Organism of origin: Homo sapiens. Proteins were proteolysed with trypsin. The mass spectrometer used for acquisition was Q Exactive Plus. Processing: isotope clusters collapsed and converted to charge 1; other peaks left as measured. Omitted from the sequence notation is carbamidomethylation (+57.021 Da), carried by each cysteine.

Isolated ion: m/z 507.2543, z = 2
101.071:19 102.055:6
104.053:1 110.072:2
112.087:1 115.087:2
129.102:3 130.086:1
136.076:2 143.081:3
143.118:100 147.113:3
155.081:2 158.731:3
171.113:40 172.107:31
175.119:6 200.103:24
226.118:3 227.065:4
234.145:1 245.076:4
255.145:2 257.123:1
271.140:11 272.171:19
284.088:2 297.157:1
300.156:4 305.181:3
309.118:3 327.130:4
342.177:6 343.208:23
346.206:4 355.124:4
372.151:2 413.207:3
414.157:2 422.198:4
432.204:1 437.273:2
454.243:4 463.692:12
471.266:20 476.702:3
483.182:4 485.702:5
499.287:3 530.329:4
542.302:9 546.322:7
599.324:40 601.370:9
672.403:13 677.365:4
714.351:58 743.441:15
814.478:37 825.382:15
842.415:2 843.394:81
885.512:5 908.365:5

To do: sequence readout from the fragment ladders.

Neutral mass 1012.494 Da (precursor m/z 507.2543, 2+).

y ions: C-terminus first, starting mass water plus a proton (19.018):
y1 175.119: +156.101 = R
y2 272.171: +97.052 = P
y3 343.208: +71.037 = A
y4 471.266: +128.058 = Q
y5 542.302: +71.036 = A
y6 599.324: +57.022 = G
y7 714.351: +115.027 = D
y8 843.394: +129.043 = E
Gap between the last y ion and the whole peptide (MH+): 170.11 = a mass that would fit A + V, or G + L/I

From a start of one proton (1.007), the b ions read from the N-terminal end:
b2 171.113: +170.106 = a mass that would fit A + V, or G + L/I
b3 300.156: +129.043 = E

Partial sequence: (170.106 Da)EDGAQAPR.

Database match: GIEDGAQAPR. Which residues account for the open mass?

The gap of 170.106 is GI, calculated 170.106.
Total: 1012.494 Da calculated, 1012.494 Da from the precursor.

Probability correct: 0.99
Matched peaks:
* 101.071 = imm(Q)
* 102.055 = imm(E)
* 112.087 = imm(R-NH3)
* 143.118 = a2
* 171.113 = b2
* 172.107 = int(AQ-CO)
* 175.119 = y1
* 200.103 = int(AQ)
* 227.065 = int(ED-H2O)
* 245.076 = int(ED)
* 255.145 = y2-NH3
* 257.123 = int(GAQ)
* 271.140 = int(AQA)
* 272.171 = y2
* 297.157 = int(QAP)
* 300.156 = b3
* 343.208 = y3
* 372.151 = int(DGAQ)
* 422.198 = y8^2
* 454.243 = y4-NH3
* 471.266 = y4
* 542.302 = y5
* 599.324 = y6
* 714.351 = y7
* 825.382 = y8-H2O
* 843.394 = y8